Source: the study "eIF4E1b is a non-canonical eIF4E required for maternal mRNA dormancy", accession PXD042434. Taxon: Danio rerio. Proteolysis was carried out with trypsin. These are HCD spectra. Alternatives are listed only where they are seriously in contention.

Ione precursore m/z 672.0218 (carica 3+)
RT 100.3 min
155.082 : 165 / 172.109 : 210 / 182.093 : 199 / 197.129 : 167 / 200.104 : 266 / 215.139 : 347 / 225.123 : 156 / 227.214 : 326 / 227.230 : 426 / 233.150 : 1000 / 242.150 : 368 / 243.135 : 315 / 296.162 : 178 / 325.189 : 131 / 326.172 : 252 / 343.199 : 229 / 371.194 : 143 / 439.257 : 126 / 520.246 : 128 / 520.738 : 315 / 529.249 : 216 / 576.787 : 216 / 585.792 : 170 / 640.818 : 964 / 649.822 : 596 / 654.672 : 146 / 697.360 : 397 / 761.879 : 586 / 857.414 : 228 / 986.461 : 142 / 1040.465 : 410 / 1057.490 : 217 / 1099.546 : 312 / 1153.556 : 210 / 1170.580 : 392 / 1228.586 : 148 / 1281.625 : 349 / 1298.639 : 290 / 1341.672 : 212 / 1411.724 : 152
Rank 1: QALESERNELQIELQTL - good, 90%
Modified residues: none
Elemental formula: C85H144N24O32
Explained intensity: 73%
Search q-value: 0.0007
Measured neutral mass: 2013.044 Da
Residues the ladder does not order: Q1-A2, L3-E9, E13-Q15, T16-L17
Fragment ions:
155.082 : 165 = ? / 172.109 : 210 = a(2) / 182.093 : 199 = b(2)-H2O / 197.129 : 167 = ? / 200.104 : 266 = b(2) / 215.139 : 347 = y(2)-H2O / 225.123 : 156 = internal-LE-H2O / 227.214 : 326 = ? / 227.230 : 426 = ? / 233.150 : 1000 = y(2) / 242.150 : 368 = internal-LQ / 243.135 : 315 = internal-LE / 296.162 : 178 = b(3)-NH3 / 325.189 : 131 = ? / 326.172 : 252 = ? / 343.199 : 229 = y(3)-H2O / 371.194 : 143 = internal-ELQ / 439.257 : 126 = ? / 520.246 : 128 = b(9)-H2O++ / 520.738 : 315 = b(9)-NH3++ / 529.249 : 216 = b(9)++ / 576.787 : 216 = b(10)-H2O++ / 585.792 : 170 = b(10)++ / 640.818 : 964 = b(11)-H2O++ / 649.822 : 596 = b(11)++ / 654.672 : 146 = ? / 697.360 : 397 = b(12)-H2O++ / 761.879 : 586 = b(13)-H2O++ / 857.414 : 228 = ? / 986.461 : 142 = ? / 1040.465 : 410 = b(9)-NH3 / 1057.490 : 217 = b(9) / 1099.546 : 312 = ? / 1153.556 : 210 = b(10)-NH3 / 1170.580 : 392 = b(10) / 1228.586 : 148 = ? / 1281.625 : 349 = ? / 1298.639 : 290 = b(11) / 1341.672 : 212 = ? / 1411.724 : 152 = b(12)